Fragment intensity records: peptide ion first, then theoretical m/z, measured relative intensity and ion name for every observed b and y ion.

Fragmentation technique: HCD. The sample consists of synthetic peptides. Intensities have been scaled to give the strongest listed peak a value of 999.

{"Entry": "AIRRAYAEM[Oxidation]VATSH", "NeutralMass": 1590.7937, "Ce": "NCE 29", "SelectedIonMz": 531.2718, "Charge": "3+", "mz": [156.077,243.109,466.259,589.311,624.830,675.353,718.869], "intensity": [999,200,67,67,133,266,533], "ann": ["y1","y2","b8 2+","b10 2+","b11 2+","b12 2+","b13 2+"]}

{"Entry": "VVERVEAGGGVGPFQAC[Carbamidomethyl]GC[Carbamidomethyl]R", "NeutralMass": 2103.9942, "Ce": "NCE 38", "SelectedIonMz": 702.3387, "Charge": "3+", "mz": [175.119,199.144,335.150,392.171,484.288,498.213,552.202,623.239,712.399,751.297,840.457,897.479,898.366,953.936,954.500,995.419,1052.440,1053.569,1110.590], "intensity": [190,60,30,240,90,90,400,809,160,619,70,130,450,20,999,350,450,110,340], "ann": ["y1","b2","y2","y3","b4","y8 2+","y4","y5","b6","y6","b8","b9","y7","y18 2+","b10","y8","y9","b11","b12"]}

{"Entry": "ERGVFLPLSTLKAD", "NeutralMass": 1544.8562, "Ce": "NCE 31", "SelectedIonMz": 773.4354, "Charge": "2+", "mz": [286.151,333.177,400.227,442.241,446.261,456.769,500.285,547.309,550.809,589.309,634.341,671.398,702.393,706.917,708.914,844.477,912.530,999.562,1100.610,1213.694], "intensity": [60,609,509,40,120,200,130,60,30,130,90,50,999,849,60,210,350,230,559,879], "ann": ["b2","y3","b7 2+","b4","y4","b8 2+","b9 2+","y5","b10 2+","b5","y6","b12 2+","b6","b13 2+","y13 2+","y8","b8","b9","b10","b11"]}